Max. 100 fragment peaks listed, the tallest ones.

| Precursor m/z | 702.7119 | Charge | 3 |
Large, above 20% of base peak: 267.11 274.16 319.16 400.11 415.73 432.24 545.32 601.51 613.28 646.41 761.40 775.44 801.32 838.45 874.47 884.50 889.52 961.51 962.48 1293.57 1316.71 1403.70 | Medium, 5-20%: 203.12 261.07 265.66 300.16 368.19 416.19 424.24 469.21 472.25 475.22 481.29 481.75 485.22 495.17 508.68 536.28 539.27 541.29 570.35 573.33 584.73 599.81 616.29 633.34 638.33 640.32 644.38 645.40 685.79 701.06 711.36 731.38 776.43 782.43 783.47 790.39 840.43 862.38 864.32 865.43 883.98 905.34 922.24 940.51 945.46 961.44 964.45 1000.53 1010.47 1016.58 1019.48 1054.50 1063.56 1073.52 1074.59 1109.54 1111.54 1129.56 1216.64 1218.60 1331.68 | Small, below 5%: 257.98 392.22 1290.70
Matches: {"KFVGGSGQISEQIMVLLGDK": "99%"}
Modified residues: none | Formula: C93H156N24O29S | Theoretical neutral mass: 2105.1191 Da | Matched intensity: 25% | Bond coverage: 10 of 19 | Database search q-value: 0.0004 | From protein: Amine oxidase [flavin-containing] A (Maoa, Q64133) | Taxon: Mus musculus | Order not fixed by the main ion series: K1-G7, M14-V15, G18-K20
Peak annotations:
319.16 → y3+
432.24 → y4+
545.32 → y5+
775.44 → y7+
1016.58 → y9+
633.34 → b7+
761.40 → b8+
874.47 → b9+
961.51 → b10+
1218.60 → b12+
1331.68 → b13+
472.25 → b5-NH3+
1073.52 → b11-NH3+

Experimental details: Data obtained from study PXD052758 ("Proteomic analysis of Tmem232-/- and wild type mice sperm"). Sample from Mus musculus. Sample conditions: material: sperm from caudal epididymis; time: 8 weeks old; multiplexed genotypes: Tmem232 knockout and wild type. Proteolysis: trypsin. The instrument was timsTOF Pro. Where isotope peaks gave a fragment's charge, it was converted to its singly charged m/z.